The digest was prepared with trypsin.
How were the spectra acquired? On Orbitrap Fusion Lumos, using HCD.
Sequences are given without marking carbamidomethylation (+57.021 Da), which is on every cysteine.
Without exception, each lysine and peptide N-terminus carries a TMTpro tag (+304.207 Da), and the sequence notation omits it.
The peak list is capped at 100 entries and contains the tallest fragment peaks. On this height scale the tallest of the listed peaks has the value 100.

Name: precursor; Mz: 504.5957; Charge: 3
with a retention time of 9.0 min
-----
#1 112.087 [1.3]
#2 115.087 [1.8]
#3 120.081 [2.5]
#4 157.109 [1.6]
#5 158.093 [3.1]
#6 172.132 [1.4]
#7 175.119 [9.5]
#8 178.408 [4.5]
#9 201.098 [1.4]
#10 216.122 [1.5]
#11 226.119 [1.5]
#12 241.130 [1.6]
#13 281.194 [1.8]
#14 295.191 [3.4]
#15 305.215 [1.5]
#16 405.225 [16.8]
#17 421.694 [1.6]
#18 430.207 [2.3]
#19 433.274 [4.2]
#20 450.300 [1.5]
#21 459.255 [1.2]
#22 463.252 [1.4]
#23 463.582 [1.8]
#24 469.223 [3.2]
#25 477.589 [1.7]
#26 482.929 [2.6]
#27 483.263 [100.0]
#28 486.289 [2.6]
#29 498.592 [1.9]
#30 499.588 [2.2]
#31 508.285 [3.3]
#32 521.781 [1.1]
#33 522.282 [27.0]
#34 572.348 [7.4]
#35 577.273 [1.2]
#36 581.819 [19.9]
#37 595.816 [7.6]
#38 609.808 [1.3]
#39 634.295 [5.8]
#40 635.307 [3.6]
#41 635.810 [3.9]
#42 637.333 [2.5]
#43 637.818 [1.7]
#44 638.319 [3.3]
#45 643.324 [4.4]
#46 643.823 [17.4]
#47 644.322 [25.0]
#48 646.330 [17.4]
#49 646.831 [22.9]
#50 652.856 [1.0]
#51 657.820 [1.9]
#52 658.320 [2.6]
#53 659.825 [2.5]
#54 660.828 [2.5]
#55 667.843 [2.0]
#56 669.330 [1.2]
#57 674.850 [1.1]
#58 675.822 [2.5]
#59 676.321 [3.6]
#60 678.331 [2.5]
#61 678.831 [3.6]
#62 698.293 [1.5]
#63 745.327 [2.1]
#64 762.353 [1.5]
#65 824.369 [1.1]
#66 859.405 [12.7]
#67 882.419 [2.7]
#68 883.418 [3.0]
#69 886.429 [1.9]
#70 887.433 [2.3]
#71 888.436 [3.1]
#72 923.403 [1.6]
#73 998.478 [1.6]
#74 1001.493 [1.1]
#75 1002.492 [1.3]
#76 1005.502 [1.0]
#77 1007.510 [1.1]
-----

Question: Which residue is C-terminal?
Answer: Arginine (R)

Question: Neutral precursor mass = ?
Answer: In daltons, 1510.765, from (m/z − 1.00728) × 3.

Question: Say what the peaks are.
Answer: 175.119 is y1 +R | 469.223 is y3 +FM[Oxidation] | 698.293 is y6 +GGD | 923.403 is y8 +PQ | 433.274 is b1 +Q | 295.191 is b2++ +R | 522.282 is b7++ | 595.816 is b8++ +F | 669.330 is b9++ +M[Oxidation] | 157.109 is y1-H2O | 158.093 is y1-NH3 | 405.225 is y3-CH4SO | 577.273 is y5-CH4SO | 634.295 is y6-CH4SO | 762.353 is y7-CH4SO | 859.405 is y8-CH4SO | 572.348 is b2-NH3 | 483.263 is prec-CH4SO+++ | 498.592 is prec-H2O+++ | 112.087 is imm R-NH3 | 120.081 is imm F | 305.215 is cleaved tag

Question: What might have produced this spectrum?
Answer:
1. QRPQGGDFM[Oxidation]R	0.99

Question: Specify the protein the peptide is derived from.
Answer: NPC intracellular cholesterol transporter 1 (NPC1, O15118), residues 988 to 997.

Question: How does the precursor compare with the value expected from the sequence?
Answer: From the calculated m/z, 504.5951, an error of +1.1 ppm follows.

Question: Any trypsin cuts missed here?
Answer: No missed cleavages.

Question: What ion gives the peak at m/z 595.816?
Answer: m/z 595.816 is labelled b8++, which refers to the first 8 residues (QRPQGGDF), charge 2+.